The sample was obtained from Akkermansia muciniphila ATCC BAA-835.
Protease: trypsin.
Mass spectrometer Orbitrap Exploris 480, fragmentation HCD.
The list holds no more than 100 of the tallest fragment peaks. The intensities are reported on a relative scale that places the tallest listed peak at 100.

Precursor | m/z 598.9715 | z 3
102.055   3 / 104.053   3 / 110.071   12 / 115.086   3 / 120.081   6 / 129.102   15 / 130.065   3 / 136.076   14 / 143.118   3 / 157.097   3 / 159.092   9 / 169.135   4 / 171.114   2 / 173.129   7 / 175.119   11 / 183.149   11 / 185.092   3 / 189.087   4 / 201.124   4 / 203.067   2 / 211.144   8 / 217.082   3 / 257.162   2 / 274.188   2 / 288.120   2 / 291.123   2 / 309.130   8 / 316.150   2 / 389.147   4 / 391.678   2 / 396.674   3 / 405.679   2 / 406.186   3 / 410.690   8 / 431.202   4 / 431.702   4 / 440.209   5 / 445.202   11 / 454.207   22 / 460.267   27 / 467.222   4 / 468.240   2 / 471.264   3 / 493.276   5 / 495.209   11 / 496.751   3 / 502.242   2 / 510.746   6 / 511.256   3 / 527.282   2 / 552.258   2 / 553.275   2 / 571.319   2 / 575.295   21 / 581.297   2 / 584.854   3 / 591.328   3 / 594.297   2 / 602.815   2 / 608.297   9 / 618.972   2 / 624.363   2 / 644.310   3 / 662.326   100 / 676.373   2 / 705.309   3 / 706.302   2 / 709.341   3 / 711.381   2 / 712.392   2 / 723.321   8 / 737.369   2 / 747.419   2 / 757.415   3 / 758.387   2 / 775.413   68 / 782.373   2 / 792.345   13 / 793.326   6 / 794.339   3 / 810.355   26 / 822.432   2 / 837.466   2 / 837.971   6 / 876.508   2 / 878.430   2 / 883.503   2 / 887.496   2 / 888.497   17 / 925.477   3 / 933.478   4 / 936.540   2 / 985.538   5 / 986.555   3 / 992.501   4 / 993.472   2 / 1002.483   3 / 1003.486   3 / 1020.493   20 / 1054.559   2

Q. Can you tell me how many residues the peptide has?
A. The peptide has 15 residues.

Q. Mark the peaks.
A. 175.119 is y(1) | 274.188 is y(2) | 460.267 is y(3) | 575.295 is y(4) | 662.326 is y(5) | 775.413 is y(6) | 888.497 is y(7) | 985.538 is y(8) | 493.276 is y(8)^2+ | 594.297 is y(10)^2+ | 309.130 is b(3) | 495.209 is b(4) | 608.297 is b(5) | 723.321 is b(6) | 810.355 is b(7) | 405.679 is b(7)^2+ | 454.207 is b(8)^2+ | 1020.493 is b(9) | 510.746 is b(9)^2+ | 257.162 is y(2)-17 | 644.310 is y(5)-18 | 758.387 is y(6)-17 | 1054.559 is y(9)-18 | 291.123 is b(3)-18 | 705.309 is b(6)-18 | 706.302 is b(6)-17 | 792.345 is b(7)-18 | 793.326 is b(7)-17 | 396.674 is b(7)-18^2+ | 445.202 is b(8)-18^2+ | 1002.483 is b(9)-18 | 502.242 is b(9)-17^2+ | 992.501 is a(9) | 157.097 is int SP-28 | 173.129 is int IS-28 | 183.149 is int PL-28 | 185.092 is int SP | 201.124 is int IS | 203.067 is int DS | 211.144 is int PL | 316.150 is int LDS | 389.147 is int SDW | 552.258 is int HWLD | 110.071 is imm H | 159.092 is imm W | 1003.486 is b(9)-18 iso1

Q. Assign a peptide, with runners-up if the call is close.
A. GNHWLDSPLISDWVR - very strong

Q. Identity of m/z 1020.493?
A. The identity of the m/z 1020.493 peak is b(9): the first 9 residues (GNHWLDSPL), charge 1+.

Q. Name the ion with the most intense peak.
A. The identity of the m/z 662.326 peak is y(5): the last 5 residues (SDWVR), charge 1+.